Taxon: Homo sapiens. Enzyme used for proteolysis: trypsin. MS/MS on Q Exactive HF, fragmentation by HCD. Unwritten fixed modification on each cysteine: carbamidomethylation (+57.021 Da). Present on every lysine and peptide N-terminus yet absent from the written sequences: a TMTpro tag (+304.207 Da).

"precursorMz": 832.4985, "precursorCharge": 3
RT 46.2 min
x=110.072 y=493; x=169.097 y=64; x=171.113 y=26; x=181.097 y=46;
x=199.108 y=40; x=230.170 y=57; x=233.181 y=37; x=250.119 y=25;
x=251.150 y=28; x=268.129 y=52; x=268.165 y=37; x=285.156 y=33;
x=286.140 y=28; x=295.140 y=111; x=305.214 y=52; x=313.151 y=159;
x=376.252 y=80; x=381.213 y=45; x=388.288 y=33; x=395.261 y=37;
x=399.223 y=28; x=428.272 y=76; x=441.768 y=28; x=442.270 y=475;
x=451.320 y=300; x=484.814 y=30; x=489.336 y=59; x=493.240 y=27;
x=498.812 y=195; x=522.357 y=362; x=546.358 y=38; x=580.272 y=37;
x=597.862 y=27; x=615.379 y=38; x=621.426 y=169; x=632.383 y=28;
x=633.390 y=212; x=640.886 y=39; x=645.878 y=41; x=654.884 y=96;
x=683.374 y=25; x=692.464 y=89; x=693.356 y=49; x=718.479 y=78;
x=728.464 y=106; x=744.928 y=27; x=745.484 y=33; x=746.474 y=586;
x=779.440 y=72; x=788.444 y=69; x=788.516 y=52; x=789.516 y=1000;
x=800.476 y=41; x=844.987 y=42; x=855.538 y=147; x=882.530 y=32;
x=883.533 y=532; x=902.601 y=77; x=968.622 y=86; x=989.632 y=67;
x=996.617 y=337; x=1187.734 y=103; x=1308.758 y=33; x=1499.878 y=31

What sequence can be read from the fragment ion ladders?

The neutral mass calculated from the precursor m/z 832.4985 and charge 3+ is 2494.474 Da.

Take water plus a proton (19.018) as the start and read the y series from the C-terminus:
y1 451.320: +432.302 = K(+304.21)
y2 522.357: +71.037 = A
y3 621.426: +99.069 = V
y4 692.464: +71.038 = A
y5 789.516: +97.052 = P
y6 902.601: +113.085 = L/I
y7 989.632: +87.031 = S
y9 1187.734: +198.102 = possibly P + T (order not shown)
y ion 1499.878: +312.144 = unidentified residues
End of the y ladder to MH+: 995.60 = unidentified residues

b-ion series, N-terminus onward, starting at 1.007 (a proton):
b1 376.252: +375.245 = A with the terminal +304.21
b2 489.336: +113.084 = L/I
b3 546.358: +57.022 = G
b4 633.390: +87.032 = S
b5 746.474: +113.084 = L/I
b6 883.533: +137.059 = H
b7 996.617: +113.084 = L/I
b ion 1308.758: +312.141 = unidentified residues

What the steps support is ALGSLHL<gap 312.141><gap 198.102>SLPAVAK; they leave the rest open. Each L may be isoleucine.

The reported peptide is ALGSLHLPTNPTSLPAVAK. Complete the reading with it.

PTN weighs 312.143, for the gap of 312.141.
PT weighs 198.100, for the gap of 198.102.
Whole peptide: calculated 2494.477 Da, measured 2494.474.

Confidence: confident, 99%
Fragment ions: 789.516 = y5, 746.474 = b5, 883.533 = b6, 110.072 = Imm-H, 442.270 = b6²⁺, 522.357 = y2, 996.617 = b7, 451.320 = y1, 633.390 = b4, 498.812 = b7²⁺, 621.426 = y3, 313.151 = int PTN, 855.538 = a6, 295.140 = int PTN-H2O, 728.464 = b5-H2O, 1187.734 = y9, 654.884 = b10²⁺, 692.464 = y4, 968.622 = a7, 376.252 = b1, 718.479 = a5, 902.601 = y6, 788.444 = b13-H2O²⁺, 989.632 = y7, 169.097 = int PA, 489.336 = b2, 305.214 = whole tag, 268.129 = int PTS-H2O, 181.097 = int PT-H2O, 844.987 = b14-H2O²⁺, 645.878 = b10-H2O²⁺, 199.108 = int PT, 615.379 = b4-H2O, 546.358 = b3, 268.165 = int PAV, 395.261 = y5²⁺, 1308.758 = b10, 1499.878 = y12, 286.140 = int PTS, 399.223 = int PTSL, 251.150 = int LH, 744.928 = b12-H2O²⁺, 597.862 = b9²⁺, 171.113 = int LG